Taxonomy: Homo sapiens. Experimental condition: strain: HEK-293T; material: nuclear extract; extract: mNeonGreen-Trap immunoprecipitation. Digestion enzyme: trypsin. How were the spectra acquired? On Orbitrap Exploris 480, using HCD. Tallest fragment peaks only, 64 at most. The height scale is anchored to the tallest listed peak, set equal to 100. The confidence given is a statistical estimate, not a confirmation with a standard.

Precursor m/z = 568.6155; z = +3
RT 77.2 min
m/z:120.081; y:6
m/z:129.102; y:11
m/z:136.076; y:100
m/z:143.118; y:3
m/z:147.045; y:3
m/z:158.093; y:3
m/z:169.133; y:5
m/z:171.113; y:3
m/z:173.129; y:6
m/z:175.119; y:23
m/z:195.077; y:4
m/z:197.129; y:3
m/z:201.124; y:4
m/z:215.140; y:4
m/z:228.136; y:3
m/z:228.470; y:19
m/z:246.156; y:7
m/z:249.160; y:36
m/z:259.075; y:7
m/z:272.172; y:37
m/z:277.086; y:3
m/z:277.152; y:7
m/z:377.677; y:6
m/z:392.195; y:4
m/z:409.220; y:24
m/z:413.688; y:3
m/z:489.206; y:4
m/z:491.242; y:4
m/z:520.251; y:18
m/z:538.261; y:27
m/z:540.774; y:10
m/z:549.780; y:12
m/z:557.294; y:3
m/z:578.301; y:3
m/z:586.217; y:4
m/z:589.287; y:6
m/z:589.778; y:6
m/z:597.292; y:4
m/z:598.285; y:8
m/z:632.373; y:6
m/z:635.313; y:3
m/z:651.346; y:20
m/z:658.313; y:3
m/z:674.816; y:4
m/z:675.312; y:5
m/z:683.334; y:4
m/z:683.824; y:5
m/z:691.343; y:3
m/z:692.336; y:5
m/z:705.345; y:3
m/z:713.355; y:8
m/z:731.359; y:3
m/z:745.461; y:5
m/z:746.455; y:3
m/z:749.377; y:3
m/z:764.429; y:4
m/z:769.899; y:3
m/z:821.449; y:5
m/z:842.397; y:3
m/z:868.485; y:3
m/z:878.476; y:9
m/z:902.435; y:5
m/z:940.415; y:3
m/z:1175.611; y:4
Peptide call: unassigned
Neutral mass: 1702.825 Da